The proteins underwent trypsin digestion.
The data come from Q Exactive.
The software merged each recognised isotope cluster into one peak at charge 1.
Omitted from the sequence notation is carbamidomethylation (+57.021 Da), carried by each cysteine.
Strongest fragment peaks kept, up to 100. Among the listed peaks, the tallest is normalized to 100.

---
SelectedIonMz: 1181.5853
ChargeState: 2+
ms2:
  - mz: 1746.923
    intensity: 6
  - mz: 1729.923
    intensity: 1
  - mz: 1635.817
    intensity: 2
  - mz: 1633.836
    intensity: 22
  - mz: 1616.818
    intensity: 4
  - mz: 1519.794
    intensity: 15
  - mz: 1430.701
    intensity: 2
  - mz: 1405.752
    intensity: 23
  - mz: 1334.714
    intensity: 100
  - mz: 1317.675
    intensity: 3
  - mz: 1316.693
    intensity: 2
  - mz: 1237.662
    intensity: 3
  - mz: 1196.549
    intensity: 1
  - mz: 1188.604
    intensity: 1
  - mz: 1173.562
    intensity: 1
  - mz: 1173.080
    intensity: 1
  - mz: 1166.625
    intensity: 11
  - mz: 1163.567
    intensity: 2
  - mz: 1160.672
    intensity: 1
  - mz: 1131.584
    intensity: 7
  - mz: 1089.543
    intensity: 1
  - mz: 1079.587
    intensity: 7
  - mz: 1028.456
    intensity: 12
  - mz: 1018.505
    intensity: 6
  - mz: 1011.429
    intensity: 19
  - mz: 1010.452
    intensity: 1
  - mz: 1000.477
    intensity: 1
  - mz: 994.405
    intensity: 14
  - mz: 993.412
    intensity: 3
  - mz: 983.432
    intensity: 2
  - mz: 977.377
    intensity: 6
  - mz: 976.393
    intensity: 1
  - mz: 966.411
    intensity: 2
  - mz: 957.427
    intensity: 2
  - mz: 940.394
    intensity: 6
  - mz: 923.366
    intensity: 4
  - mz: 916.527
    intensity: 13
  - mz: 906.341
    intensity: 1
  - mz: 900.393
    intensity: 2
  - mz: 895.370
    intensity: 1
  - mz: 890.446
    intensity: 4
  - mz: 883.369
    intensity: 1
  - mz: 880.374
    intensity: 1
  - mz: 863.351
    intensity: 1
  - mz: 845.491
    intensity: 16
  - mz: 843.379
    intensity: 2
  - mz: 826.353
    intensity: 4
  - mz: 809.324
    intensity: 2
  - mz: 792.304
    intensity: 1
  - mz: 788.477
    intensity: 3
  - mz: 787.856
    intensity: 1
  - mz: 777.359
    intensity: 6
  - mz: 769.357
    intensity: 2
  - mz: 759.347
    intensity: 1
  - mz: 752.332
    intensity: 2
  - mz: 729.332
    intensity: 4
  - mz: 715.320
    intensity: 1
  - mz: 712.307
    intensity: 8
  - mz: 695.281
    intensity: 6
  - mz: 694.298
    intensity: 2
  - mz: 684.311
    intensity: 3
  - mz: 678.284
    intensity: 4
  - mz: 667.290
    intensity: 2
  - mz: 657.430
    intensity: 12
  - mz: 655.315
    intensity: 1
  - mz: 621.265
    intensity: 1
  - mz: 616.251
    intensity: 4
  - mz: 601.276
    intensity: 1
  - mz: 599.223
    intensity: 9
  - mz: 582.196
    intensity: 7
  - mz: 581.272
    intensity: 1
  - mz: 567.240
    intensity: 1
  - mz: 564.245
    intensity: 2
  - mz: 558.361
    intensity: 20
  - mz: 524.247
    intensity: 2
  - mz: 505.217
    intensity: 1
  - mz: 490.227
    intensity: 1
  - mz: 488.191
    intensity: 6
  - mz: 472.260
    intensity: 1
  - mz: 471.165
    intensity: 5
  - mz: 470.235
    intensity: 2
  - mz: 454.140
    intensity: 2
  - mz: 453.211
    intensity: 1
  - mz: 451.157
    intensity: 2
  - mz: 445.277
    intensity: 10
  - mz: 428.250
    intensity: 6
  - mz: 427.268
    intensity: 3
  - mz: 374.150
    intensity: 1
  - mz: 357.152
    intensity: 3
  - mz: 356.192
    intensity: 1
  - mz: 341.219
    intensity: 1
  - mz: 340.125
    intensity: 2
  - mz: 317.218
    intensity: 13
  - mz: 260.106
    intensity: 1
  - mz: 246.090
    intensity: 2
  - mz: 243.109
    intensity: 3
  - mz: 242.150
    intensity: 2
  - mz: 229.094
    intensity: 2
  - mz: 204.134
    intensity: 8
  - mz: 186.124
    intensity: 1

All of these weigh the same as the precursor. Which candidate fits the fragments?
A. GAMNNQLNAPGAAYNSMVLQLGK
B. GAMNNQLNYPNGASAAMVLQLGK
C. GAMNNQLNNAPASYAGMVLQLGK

The answer is C. Series b and y, matched ions: 15 for A, 15 for B and 25 for C.

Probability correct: 99%
Ions assigned:
1334.714,y13+
1405.752,y14+
1633.836,y16+
558.361,y5+
1011.429,b10-NH3+
845.491,y8+
1519.794,y15+
317.218,y3+
916.527,y9+
657.430,y6+
1028.456,b10+
1166.625,y11+
445.277,y4+
599.223,b6-NH3+
712.307,b7-NH3+
204.134,y2+
1079.587,y10+
1746.923,y17+
940.394,b9-NH3+
488.191,b5+
428.250,y4-NH3+
471.165,b5-NH3+
826.353,b8-NH3+
1616.818,y16-NH3+
729.332,b7+
616.251,b6+
1237.662,y12+
357.152,internal NNQ
427.268,y4-H2O+
788.477,y7+
243.109,internal NQ
242.150,internal QL
843.379,b8+
246.090,internal MN
229.094,internal NN
957.427,b9+
1316.693,y13-H2O+
470.235,internal NNQL
356.192,internal NQL
1173.080,precursor-NH3++
1010.452,b10-H2O+
260.106,b3+
341.219,internal VLQ
186.124,y2-H2O+
490.227,internal PASYA
1196.549,b12+
472.260,internal MVLQ
374.150,b4+